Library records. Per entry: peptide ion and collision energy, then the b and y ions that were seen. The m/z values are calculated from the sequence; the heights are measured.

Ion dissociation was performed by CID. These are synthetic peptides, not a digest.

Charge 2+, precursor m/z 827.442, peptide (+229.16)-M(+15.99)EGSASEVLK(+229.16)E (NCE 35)
377.2056 / 12 b_1
505.3183 / 24 y_2
506.2482 / 17 b_2
563.2697 / 2 b_3
574.8217 / 3 y_9 2+
618.4024 / 19 y_3
639.3430 / 3 y_10 2+
650.3017 / 5 b_4
717.4708 / 37 y_4
721.3388 / 54 b_5
753.9155 / 100 b_10 2+
808.3708 / 7 b_6
846.5134 / 11 y_5
933.5454 / 19 y_6
937.4135 / 16 b_7
1004.5825 / 10 y_7
1036.4818 / 14 b_8
1091.6146 / 10 y_8
1148.6360 / 44 y_9
1149.5659 / 30 b_9
1277.6786 / 17 y_10

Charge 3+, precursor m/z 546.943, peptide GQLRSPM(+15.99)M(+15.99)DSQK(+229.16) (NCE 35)
186.0873 / 10 b_2
376.2757 / 80 y_1
427.2180 / 20 y_5 2+
455.2725 / 40 b_4
467.2177 / 30 b_8 2+
504.3343 / 90 y_2
524.7311 / 90 b_9 2+
568.2472 / 70 b_10 2+
591.3663 / 40 y_3
592.7781 / 40 y_8 2+
632.2764 / 70 b_11 2+
670.8286 / 70 y_9 2+
706.3933 / 20 y_4
727.3707 / 100 y_10 2+
786.3927 / 20 b_7

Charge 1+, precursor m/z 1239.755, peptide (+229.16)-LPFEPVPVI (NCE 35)
524.3442 / 9 y_5
587.3754 / 5 b_3
653.3868 / 2 y_6
716.4180 / 61 b_4
813.4708 / 14 b_5
897.5081 / 38 y_8
912.5392 / 100 b_6
1009.5920 / 14 b_7
1108.6604 / 39 b_8

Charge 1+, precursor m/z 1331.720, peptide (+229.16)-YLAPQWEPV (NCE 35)
393.2336 / 2 b_1
506.3176 / 9 b_2
577.3547 / 25 b_3
674.4075 / 1 b_4
755.3723 / 9 y_6
802.4661 / 9 b_5
826.4094 / 3 y_7
988.5453 / 17 b_6
1117.5880 / 100 b_7
1214.6407 / 3 b_8

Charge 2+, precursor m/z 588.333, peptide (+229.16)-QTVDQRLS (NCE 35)
358.2288 / 5 b_1
459.2765 / 3 b_2
479.2694 / 19 b_6 2+
503.2936 / 89 y_4
535.8114 / 9 b_7 2+
558.3448 / 6 b_3
673.3718 / 100 b_4
717.3890 / 1 y_6
801.4304 / 2 b_5
818.4366 / 4 y_7

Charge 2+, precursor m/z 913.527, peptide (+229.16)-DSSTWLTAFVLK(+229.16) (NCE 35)
345.1971 / 27 b_1
376.2757 / 49 y_1
432.2292 / 7 b_2
489.3598 / 47 y_2
519.2612 / 12 b_3
588.4282 / 31 y_3
620.3089 / 29 b_4
735.4966 / 47 y_4
806.3882 / 100 b_5
907.5814 / 21 y_6
919.4723 / 21 b_6
1020.5200 / 78 b_7
1091.5570 / 34 b_8
1206.7448 / 32 y_8
1238.6255 / 39 b_9
1307.7925 / 14 y_9
1337.6938 / 39 b_10
1394.8245 / 9 y_10
1450.7780 / 27 b_11
1481.8566 / 41 y_11

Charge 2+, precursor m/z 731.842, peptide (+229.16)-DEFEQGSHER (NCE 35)
304.1616 / 4 y_2
345.1971 / 42 b_1
441.2205 / 6 y_3
474.2397 / 35 b_2
495.2254 / 1 y_8 2+
528.2525 / 6 y_4
559.7467 / 4 y_9 2+
580.2645 / 18 b_8 2+
585.2739 / 24 y_5
621.3082 / 23 b_3
644.7858 / 31 b_9 2+
713.3325 / 100 y_6
750.3508 / 51 b_4
842.3751 / 14 y_7
878.4093 / 21 b_5
935.4308 / 16 b_6
989.4435 / 43 y_8
1022.4628 / 26 b_7
1118.4861 / 36 y_9
1159.5217 / 11 b_8
1288.5643 / 34 b_9

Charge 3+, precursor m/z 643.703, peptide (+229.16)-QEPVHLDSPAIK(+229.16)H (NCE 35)
257.1710 / 2 y_2 2+
313.7130 / 6 y_3 2+
349.2315 / 6 y_4 2+
358.2288 / 17 b_1
397.7579 / 27 y_5 2+
410.7294 / 54 b_5 2+
441.2740 / 46 y_6 2+
467.2714 / 27 b_6 2+
487.2714 / 23 b_2
498.7874 / 8 y_7 2+
513.3347 / 35 y_2
524.7849 / 100 b_7 2+
555.3295 / 17 y_8 2+
568.3009 / 79 b_8 2+
584.3242 / 6 b_3
616.8273 / 23 b_9 2+
623.8589 / 21 y_9 2+
626.4187 / 46 y_3
652.3458 / 25 b_10 2+
683.3926 / 67 b_4
697.4558 / 12 y_4
708.8879 / 10 b_11 2+
721.9195 / 15 y_11 2+
786.4408 / 2 y_12 2+
794.5086 / 62 y_5
820.4515 / 21 b_5
881.5406 / 33 y_6
887.5168 / 73 b_12 2+
933.5355 / 4 b_6
996.5676 / 25 y_7
1048.5625 / 37 b_7
1109.6516 / 10 y_8
1135.5945 / 6 b_8

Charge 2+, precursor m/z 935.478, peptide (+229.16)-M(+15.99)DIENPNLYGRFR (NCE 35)
492.2325 / 23 b_2
535.3099 / 2 y_4
568.8016 / 9 y_9 2+
605.3166 / 2 b_3
689.8649 / 100 y_11 2+
698.3733 / 7 y_5
734.3592 / 30 b_4
747.3784 / 16 y_12 2+
774.8875 / 2 b_11 2+
811.4573 / 7 y_6
848.4022 / 23 b_5
1022.5530 / 18 y_8
1059.4978 / 2 b_7
1136.5959 / 52 y_9
1172.5819 / 2 b_8
1265.6385 / 2 y_10
1335.6453 / 2 b_9
1378.7227 / 66 y_11
1493.7495 / 7 y_12
1548.7678 / 2 b_11
1695.8362 / 7 b_12

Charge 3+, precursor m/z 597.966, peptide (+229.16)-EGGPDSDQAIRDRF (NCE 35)
322.1874 / 19 y_2
359.2128 / 6 b_1
389.2219 / 2 y_6 2+
416.2343 / 4 b_2
437.2143 / 4 y_3
453.2512 / 100 y_7 2+
473.2557 / 13 b_3
510.7647 / 2 y_8 2+
554.2807 / 94 y_9 2+
570.3085 / 4 b_4
660.3206 / 2 y_11 2+
678.3412 / 8 b_11 2+
685.3354 / 69 b_5
688.8313 / 2 y_12 2+
717.3420 / 15 y_13 2+
735.8547 / 73 b_12 2+
772.3675 / 10 b_6
887.3944 / 58 b_7
1015.4530 / 2 b_8
1086.4901 / 2 b_9

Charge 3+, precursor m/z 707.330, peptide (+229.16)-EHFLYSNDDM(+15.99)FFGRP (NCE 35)
248.6395 / 5 b_2 2+
272.1717 / 7 y_2
322.1737 / 30 b_3 2+
329.1932 / 30 y_3
359.2128 / 7 b_1
378.7157 / 44 b_4 2+
443.1998 / 2 y_7 2+
460.2474 / 33 b_5 2+
476.2616 / 33 y_4
496.2717 / 42 b_2
500.7133 / 2 y_8 2+
503.7634 / 14 b_6 2+
557.7347 / 7 y_9 2+
560.7849 / 21 b_7 2+
601.2507 / 12 y_10 2+
618.2983 / 35 b_8 2+
623.3300 / 30 y_5
643.3401 / 49 b_3
675.8118 / 100 b_9 2+
682.7824 / 28 y_11 2+
739.3245 / 7 y_12 2+
749.3295 / 51 b_10 2+
756.4242 / 47 b_4
770.3654 / 16 y_6
822.8637 / 47 b_11 2+
881.3881 / 5 y_14 2+
885.3923 / 23 y_7
896.3979 / 58 b_12 2+
919.4875 / 21 b_5
924.9087 / 7 b_13 2+
1000.4193 / 19 y_8
1002.9592 / 37 b_14 2+
1006.5195 / 5 b_6
1114.4623 / 16 y_9
1201.4943 / 21 y_10
1235.5895 / 2 b_8
1364.5576 / 14 y_11

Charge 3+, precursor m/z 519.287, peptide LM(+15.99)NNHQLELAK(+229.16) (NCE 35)
224.1601 / 3 y_2 2+
261.1267 / 3 b_2
280.7021 / 11 y_3 2+
313.6394 / 1 b_5 2+
345.2234 / 8 y_4 2+
376.2757 / 90 y_1
377.6687 / 18 b_6 2+
401.7654 / 2 y_5 2+
434.2107 / 18 b_7 2+
447.3128 / 100 y_2
465.7947 / 6 y_6 2+
489.2126 / 9 b_4
498.7320 / 87 b_8 2+
534.3242 / 15 y_7 2+
555.2740 / 82 b_9 2+
560.3969 / 53 y_3
590.7926 / 25 b_10 2+
591.3456 / 51 y_8 2+
626.2715 / 3 b_5
648.3671 / 22 y_9 2+
689.4395 / 16 y_4
721.8848 / 6 y_10 2+
754.3301 / 5 b_6
802.5236 / 1 y_5
867.4141 / 6 b_7
996.4567 / 11 b_8
1067.6411 / 1 y_7

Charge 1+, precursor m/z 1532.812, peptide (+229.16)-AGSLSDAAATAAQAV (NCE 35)
445.2608 / 3 b_3
558.3448 / 7 b_4
645.3769 / 9 b_5
760.4039 / 100 b_6
831.4410 / 41 b_7
902.4781 / 59 b_8
973.5152 / 61 b_9
1074.5629 / 42 b_10
1145.6000 / 39 b_11
1216.6371 / 60 b_12
1344.6957 / 89 b_13
1415.7328 / 66 b_14